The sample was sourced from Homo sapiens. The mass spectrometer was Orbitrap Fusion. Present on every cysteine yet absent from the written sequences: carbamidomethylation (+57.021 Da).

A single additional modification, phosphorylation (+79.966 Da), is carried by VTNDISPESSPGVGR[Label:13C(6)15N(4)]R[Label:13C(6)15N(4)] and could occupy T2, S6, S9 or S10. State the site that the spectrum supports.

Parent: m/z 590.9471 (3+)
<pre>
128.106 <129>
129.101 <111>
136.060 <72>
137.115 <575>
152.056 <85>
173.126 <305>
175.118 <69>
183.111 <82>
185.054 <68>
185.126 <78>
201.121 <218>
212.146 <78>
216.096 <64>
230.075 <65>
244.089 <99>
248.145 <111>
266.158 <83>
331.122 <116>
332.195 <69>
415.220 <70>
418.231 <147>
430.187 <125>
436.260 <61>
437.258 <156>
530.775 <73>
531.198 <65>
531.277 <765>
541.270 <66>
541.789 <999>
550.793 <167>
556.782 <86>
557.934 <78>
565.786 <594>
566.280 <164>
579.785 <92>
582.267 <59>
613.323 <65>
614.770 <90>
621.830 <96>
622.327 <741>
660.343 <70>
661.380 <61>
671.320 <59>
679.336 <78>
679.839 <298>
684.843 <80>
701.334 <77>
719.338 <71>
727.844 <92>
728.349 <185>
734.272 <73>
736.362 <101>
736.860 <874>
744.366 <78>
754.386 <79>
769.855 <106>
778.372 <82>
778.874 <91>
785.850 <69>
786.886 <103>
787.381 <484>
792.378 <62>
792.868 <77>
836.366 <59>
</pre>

The site is S6, that is, VTNDIS[Phospho]PESSPGVGR[Label:13C(6)15N(4)]R[Label:13C(6)15N(4)]. S6 fits y8++ at 418.231 and y10++ at 531.277; the alternative, S9, fails to. Take b2 at 201.121, b4 at 430.187 and y11++ at 614.770: this evidence fits S6 and not T2. y8++ at 418.231 and y10++ at 531.277 will fit S6 but will not fit S10.

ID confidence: 99%
Peak labels: 173.13 a2, 183.11 b2-H2O, 185.13 y1, 201.12 b2, 216.10 TN internal, 230.08 ND internal, 331.12 TND internal, 418.23 y8++, 430.19 b4, 531.28 y10++, 565.79 y11-H3PO4++, 566.28 y11-H3PO4++ isotope, 614.77 y11++, 622.33 y12-H3PO4++, 661.38 y6, 671.32 y12++, 679.84 y13-H3PO4++, 736.86 y14-H3PO4++, 785.85 y14++, 787.38 y15-H3PO4++, 836.37 y15++